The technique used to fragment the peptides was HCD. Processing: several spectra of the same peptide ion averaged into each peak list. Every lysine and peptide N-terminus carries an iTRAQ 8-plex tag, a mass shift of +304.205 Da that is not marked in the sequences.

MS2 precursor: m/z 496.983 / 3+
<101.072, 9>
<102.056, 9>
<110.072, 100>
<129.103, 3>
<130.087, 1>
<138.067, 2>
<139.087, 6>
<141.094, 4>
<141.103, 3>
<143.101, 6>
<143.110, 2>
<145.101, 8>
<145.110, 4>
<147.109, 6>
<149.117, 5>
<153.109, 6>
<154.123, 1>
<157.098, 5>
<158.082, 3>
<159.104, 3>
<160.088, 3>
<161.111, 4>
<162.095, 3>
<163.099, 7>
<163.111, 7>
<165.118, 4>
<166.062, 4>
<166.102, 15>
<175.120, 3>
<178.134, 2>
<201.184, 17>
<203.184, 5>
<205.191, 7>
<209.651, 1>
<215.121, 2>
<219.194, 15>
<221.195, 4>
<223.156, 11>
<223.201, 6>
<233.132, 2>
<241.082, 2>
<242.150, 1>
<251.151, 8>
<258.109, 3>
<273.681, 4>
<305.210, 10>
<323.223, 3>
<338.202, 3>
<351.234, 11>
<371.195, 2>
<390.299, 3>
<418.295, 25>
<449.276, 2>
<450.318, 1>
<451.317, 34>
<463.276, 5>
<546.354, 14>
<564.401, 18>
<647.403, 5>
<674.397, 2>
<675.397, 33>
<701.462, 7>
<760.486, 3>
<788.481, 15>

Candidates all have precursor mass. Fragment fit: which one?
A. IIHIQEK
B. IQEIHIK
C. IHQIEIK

IQEIHIK, option B. Matched b and y ions: 2 for A, 9 for B and 4 for C.

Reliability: firm, 99%
Assignments: 451.32 [y1 +K] | 564.40 [y2 +I] | 701.46 [y3 +H] | 351.23 [y3(2+)] | 418.30 [b1 +I] | 546.35 [b2 +Q] | 675.40 [b3 +E] | 788.48 [b4 +I] | 463.28 [b5(2+) +H] | 390.30 [a1] | 647.40 [a3] | 760.49 [a4] | 223.16 [int(IH-28)] | 251.15 [int(IH)] | 258.11 [int(QE)] | 371.20 [int(QEI)] | 101.07 [immonium Q] | 102.06 [immonium E] | 110.07 [immonium H] | 305.21 [tag ion]